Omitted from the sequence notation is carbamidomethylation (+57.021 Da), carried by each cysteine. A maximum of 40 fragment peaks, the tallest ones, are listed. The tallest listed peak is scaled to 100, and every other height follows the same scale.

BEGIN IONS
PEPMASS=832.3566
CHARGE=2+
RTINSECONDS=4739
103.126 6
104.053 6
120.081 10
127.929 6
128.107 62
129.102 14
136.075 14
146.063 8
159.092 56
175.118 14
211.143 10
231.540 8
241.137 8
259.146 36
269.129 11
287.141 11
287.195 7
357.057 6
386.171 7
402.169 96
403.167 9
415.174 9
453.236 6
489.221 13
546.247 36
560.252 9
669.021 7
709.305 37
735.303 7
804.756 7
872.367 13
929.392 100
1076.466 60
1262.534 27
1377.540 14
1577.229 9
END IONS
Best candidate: [Delta:H(2)C(2)]-IM[Oxidation]DWFGYYGGPCR (confidence 90%)
Modifications: an acetaldehyde adduct on the N-terminus and oxidation on M2 | Theoretical neutral mass: 1662.6959 Da | Protein match: 4-hydroxy-2-oxoglutarate aldolase, mitochondrial (HOGA1, Q86XE5) | Location: 291-303 | Protein's organism: Homo sapiens | Order taken from the database: I1-M2, G10-C12
Identified fragments: 929.39 is y8, 402.17 is b3, 1076.47 is y9, 159.09 is W immonium, 709.31 is y6, 546.25 is y5, 259.15 is a2, 1262.53 is y10, 175.12 is y1, 136.08 is Y immonium, 872.37 is y7, 489.22 is y4, 269.13 is b2-H2O, 287.14 is b2, 120.08 is F immonium, 415.17 is y3-NH3, 104.05 is M immonium

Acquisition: In terms of species, the sample is from Homo sapiens. The sample: run type: fraction series; material: kidney cortex biopsy, pooled; fraction: gel slice 17. Cleaved with trypsin. Spectra were acquired on Q Exactive HF.